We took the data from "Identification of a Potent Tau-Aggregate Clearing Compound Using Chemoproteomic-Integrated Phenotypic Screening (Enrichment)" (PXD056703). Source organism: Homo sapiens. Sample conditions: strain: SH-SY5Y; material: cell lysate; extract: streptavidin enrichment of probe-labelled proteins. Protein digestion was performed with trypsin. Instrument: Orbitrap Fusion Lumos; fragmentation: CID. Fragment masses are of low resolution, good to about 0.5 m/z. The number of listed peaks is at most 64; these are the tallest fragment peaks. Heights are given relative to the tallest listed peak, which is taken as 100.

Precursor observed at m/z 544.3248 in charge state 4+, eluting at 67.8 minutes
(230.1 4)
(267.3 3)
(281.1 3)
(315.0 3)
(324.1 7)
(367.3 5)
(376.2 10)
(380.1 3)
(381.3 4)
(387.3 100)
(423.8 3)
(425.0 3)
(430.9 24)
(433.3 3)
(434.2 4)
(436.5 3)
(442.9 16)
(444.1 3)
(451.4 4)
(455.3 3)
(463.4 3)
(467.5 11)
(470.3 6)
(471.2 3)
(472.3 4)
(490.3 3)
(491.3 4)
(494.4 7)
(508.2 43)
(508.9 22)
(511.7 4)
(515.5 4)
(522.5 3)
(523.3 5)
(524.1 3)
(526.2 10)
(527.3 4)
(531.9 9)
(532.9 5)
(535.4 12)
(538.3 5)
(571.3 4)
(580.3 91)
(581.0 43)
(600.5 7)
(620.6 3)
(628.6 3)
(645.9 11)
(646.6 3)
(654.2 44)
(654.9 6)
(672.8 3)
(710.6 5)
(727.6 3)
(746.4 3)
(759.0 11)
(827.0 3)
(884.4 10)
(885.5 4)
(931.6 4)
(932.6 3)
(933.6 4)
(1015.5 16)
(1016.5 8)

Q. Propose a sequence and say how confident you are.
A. LPRPPPPEMPESLK(tmt)K(tmt)
Est. probability: 99%
Other contenders: none close

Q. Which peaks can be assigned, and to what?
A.
580.3  y6^2
508.2  b9^2
430.9  y7^3
442.9  b8^2
1015.5  b9
645.9  y7^2
759.0  y9^2
467.5  y4^2
884.4  b8
376.2  y1
531.9  y5^2
1016.5  b9 13C
710.6  y8^2
885.5  b8 13C
933.6  y4

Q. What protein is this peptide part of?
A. Solute carrier family 25 member 3 (SLC25A3, Q00325), residues 342 to 356.

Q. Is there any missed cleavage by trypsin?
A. The sequence shows 1: after K14.

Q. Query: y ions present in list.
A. y1, y4, y5, y6, y7, y8 and y9.